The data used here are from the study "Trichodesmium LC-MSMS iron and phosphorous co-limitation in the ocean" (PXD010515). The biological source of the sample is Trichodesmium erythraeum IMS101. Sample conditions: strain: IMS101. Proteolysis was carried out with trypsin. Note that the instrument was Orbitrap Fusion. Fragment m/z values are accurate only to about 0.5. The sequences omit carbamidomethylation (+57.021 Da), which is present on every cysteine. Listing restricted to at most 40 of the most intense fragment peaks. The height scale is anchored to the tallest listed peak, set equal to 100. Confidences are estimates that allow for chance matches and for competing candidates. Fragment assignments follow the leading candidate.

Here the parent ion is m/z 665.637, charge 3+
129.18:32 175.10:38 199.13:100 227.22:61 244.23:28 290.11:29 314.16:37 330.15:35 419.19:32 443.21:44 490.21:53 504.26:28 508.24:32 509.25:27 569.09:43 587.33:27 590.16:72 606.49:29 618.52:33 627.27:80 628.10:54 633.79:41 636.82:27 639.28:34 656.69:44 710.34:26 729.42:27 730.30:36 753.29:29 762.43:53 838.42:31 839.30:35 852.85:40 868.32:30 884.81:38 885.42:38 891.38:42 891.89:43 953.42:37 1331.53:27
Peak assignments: 175.10 y1 +R; 290.11 y2 +D; 419.19 y3 +E; 490.21 y4 +A; 627.27 y5 +H; 314.16 y5 2+; 508.24 y12 3+; 884.81 y14 2+ +MD; 227.22 b2 +IL; 730.30 b6; 199.13 a2; 330.15 a3
Leading candidate: ILMDKETFDQM[Oxidation]HAEDR, very likely, 90%; alternatively ILM[Oxidation]DKETFDQMHAEDR, long shot, 5%
Modifications: oxidation on M11
Formula: C83H131N23O30S2
Matched intensity: 36%
Bond coverage: 8 of 15
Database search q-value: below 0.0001
Source protein: Transaldolase (tal, Q119R0)
Stretches of unproven order: M3-D4, K5-E6, T7-M11